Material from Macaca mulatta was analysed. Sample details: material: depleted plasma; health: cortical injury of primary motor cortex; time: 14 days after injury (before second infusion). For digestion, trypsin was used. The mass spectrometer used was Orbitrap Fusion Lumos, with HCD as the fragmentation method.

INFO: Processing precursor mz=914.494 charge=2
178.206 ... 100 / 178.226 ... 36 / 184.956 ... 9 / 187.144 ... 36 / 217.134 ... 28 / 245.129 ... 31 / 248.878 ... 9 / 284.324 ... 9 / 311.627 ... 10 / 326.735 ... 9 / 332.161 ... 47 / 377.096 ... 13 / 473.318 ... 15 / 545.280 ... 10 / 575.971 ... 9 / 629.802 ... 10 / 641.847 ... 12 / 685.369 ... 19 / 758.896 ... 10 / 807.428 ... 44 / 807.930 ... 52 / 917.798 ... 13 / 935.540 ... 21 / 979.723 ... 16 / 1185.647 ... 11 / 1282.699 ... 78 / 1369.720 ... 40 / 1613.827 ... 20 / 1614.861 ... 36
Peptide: TLPFSPSYYWIGIRK
Confidence: very high
Mods: none
Chemical formula: C90H130N20O21
Observed mass: 1826.973 Da
Explained peaks: 473.318 = y4, 935.540 = y7, 1185.647 = y9, 1282.699 = y10, 641.847 = y10^2, 1369.720 = y11, 685.369 = y11^2, 758.896 = y12^2, 1613.827 = y13, 807.428 = y13^2, 187.144 = a2, 217.134 = internal-PF-28, 245.129 = internal-PF, 332.161 = internal-PFS, 807.930 = y13^2+i